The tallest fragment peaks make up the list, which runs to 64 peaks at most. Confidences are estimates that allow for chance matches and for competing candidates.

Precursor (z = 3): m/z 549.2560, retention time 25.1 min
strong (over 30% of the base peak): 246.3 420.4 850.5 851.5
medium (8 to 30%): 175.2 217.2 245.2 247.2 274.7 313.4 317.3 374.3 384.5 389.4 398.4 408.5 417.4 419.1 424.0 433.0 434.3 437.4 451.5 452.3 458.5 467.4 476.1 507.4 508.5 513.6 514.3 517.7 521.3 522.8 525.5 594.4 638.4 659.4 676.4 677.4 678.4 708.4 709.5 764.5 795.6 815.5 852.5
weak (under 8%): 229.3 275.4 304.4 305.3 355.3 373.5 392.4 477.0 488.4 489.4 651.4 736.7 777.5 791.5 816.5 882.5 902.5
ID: [iTRAQ8plex]-SDSGGSSSEPFER (99%)
Elemental formula: C60[13C]7H104N19[15N]O28
Matched intensity: 28%
Cleavages seen: 11 of 12
Observed mass: 1644.746 Da
Order not fixed by the main ion series: P10-F11
Peak annotations:
433.0: b7-H2O++
677.4: y5
708.4: b5
175.2: y1
434.3: y3-NH3
398.4: b6++
507.4: b2
274.7: y4++
764.5: y6
659.4: y5-H2O
594.4: b3
389.4: b6-H2O++
795.6: b6
678.4: y5 M+1
709.5: b5 M+1
304.4: y2
651.4: b4
882.5: b7
736.7: b12++
777.5: b6-H2O
392.4: b1

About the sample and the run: Derived from Rattus rattus. Sample conditions: material: INS-1E insulinoma cells; strain: INS-1E. Proteolysis: trypsin. Setup: LTQ Orbitrap Velos, CID. Low-resolution MS/MS; allow 0.5 m/z on fragment masses.